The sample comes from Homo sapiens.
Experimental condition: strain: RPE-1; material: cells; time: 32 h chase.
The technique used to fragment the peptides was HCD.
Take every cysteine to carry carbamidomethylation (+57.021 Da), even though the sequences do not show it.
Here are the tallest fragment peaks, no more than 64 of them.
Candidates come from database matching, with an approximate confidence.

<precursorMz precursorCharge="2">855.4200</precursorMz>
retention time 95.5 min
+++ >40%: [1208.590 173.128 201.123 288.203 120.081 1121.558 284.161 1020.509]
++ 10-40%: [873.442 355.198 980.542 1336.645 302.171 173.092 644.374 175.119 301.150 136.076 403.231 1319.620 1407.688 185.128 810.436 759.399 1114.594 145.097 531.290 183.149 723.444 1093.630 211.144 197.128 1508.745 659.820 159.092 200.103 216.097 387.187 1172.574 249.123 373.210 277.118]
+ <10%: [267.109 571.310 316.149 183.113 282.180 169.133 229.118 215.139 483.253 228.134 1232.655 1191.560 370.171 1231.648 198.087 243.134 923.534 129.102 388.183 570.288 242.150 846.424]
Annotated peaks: 175.119 is y1 +R; 288.203 is y2 +L; 403.231 is y3 +D; 531.290 is y4 +Q; 644.374 is y5 +L; 759.399 is y6 +D; 873.442 is y7 +N; 1020.509 is y8 +F; 1121.558 is y9 +T; 1208.590 is y10 +S; 1336.645 is y11 +Q; 1407.688 is y12 +A; 1508.745 is y13 +T; 201.123 is b2 +SI; 302.171 is b3 +T; 373.210 is b4 +A; 1191.560 is y10-17; 1319.620 is y11-17; 659.820 is y11-18^2+; 183.113 is b2-18; 284.161 is b3-18; 355.198 is b4-18; 483.253 is b5-18; 570.288 is b6-18; 173.128 is a2; 145.097 is int TA-28; 173.092 is int TA; 197.128 is int IT-18; 198.087 is int QS-18; 200.103 is int AQ; 215.139 is int IT; 216.097 is int QS; 229.118 is int DL; 242.150 is int LQ; 249.123 is int TF; 301.150 is int TAQ; 388.183 is int TAQS; 120.081 is imm. F
Assignment: SITAQSTFNDLQDLR with an M+1 precursor
Assignment confidence: fairly high, 90%
Runners-up: n/a
Formula: C72H117N21O27
Theoretical neutral mass: 1707.8428 Da